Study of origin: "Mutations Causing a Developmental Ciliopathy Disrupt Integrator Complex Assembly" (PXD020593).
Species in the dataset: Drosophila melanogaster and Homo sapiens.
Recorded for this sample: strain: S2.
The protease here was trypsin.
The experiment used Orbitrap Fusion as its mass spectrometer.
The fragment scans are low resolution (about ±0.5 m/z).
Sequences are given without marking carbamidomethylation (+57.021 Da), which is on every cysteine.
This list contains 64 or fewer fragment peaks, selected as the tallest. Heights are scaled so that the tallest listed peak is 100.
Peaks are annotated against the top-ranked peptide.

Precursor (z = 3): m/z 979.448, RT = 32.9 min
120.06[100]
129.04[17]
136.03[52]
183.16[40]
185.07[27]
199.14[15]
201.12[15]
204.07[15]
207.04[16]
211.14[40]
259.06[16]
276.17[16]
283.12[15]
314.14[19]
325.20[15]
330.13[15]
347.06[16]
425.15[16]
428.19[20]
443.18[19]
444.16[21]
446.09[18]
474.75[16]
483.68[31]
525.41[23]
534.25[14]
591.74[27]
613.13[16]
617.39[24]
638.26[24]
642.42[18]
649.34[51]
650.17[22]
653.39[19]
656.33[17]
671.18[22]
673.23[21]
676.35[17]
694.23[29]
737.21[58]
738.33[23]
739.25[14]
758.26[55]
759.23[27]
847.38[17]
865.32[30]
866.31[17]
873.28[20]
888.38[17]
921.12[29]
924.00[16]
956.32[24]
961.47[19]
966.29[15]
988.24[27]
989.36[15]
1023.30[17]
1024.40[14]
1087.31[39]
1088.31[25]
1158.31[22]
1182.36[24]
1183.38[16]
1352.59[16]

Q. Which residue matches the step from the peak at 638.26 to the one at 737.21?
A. A difference of 98.95 is observed; it matches valine (V), residue mass 99.07.

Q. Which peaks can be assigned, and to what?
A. 120.06 is imm F; 129.04 is y1-18; 136.03 is imm Y; 183.16 is b4(2+); 204.07 is y2; 347.06 is b4-18; 483.68 is b9(2+); 534.25 is b10(2+); 591.74 is b11(2+); 638.26 is b6; 649.34 is y11(2+); 656.33 is b12-18(2+); 737.21 is b7; 738.33 is b7 isotope; 758.26 is y6; 759.23 is y6 isotope; 847.38 is b8-18; 865.32 is b8; 866.31 is b8 isotope; 873.28 is y7; 966.29 is b9; 988.24 is y8; 989.36 is y8 isotope; 1087.31 is y9; 1088.31 is y9 isotope; 1182.36 is b11 or y10-18

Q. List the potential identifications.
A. HGGLCLVQTTDFFYPIVDDPYM[Oxidation]M[Oxidation]GK
Estimated confidence: 99%

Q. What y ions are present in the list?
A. y2, y6, y7, y8, y9 and y11.

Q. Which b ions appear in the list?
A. b4, b6, b7, b8, b9, b10 and b11.

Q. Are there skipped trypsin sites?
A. There are none.

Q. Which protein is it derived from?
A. Inactive selenide, water dikinase-like protein (Sps1, O18373, Drosophila melanogaster), residues 99 to 123.